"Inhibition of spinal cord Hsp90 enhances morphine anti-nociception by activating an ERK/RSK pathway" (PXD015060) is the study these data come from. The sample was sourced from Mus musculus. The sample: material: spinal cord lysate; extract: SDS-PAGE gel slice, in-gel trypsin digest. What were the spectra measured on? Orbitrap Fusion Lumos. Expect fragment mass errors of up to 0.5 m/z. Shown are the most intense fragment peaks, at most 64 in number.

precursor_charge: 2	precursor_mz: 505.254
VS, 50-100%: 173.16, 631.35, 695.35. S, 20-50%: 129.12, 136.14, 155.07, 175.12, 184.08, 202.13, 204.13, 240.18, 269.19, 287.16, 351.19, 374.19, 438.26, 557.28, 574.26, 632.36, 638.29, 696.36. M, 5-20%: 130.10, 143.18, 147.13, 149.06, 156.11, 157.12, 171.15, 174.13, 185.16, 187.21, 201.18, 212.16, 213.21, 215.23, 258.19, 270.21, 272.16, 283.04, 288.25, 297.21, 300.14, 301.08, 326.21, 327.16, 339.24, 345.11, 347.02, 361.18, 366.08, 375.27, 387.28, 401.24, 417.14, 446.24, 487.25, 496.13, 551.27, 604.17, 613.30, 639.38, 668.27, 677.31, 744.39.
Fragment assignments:
147.13	y1
204.13	y2
351.19	y3
438.26	y4
551.27	y5
638.29	y6
695.35	y7
202.13	b3
129.12	y1-H2O
677.31	y7-H2O
184.08	b3-H2O
297.21	b4-H2O
287.16	a4
639.38	y6 M+1
696.36	y7 M+1
Best candidate: GGSLGSLSM(ox)GK - 99%
Molecular formula: C40H72N12O16S
Monoisotopic mass: 1008.4910 Da
Share of listed intensity explained: 32%
Taxon: Mus musculus